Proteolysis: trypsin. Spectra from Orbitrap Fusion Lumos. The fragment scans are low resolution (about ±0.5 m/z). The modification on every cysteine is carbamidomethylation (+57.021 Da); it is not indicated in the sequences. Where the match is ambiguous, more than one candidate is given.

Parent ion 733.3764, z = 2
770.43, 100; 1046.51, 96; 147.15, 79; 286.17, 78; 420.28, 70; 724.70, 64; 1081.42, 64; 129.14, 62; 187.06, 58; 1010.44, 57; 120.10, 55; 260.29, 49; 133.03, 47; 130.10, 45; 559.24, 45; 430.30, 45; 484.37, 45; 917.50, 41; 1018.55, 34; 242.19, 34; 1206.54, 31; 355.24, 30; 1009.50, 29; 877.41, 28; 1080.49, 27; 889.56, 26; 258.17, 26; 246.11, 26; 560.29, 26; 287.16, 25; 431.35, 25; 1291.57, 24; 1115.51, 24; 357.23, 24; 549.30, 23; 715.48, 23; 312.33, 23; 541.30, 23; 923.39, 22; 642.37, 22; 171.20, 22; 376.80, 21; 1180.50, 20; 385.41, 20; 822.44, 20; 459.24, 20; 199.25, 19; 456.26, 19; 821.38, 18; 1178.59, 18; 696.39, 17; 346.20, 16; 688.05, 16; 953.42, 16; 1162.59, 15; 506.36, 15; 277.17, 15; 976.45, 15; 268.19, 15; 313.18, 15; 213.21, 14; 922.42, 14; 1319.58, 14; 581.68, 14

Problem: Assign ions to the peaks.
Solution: 147.15: y_1, 260.29: y_2, 420.28: y_3, 549.30: y_4, 696.39: y_5, 355.24: b_3, 484.37: b_4, 541.30: b_5, 642.37: b_6, 770.43: b_7, 917.50: b_8, 459.24: b_8 2+, 1046.51: b_9, 1206.54: b_10, 1319.58: b_11, 242.19: y_2-H2O, 129.14: a_1, 456.26: a_4, 1178.59: a_10, 724.70: prec-H2O 2+, 120.10: F immonium

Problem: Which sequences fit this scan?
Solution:
1) RVVEGTQFECLK, firm

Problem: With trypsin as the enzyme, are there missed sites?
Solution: The missed-cleavage count is 1, with no cut after R1.

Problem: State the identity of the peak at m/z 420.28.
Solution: m/z 420.28 is identified as y_3, representing the last 3 residues (CLK), charge 1+.

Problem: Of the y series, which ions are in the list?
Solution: y1, y2, y3, y4 and y5.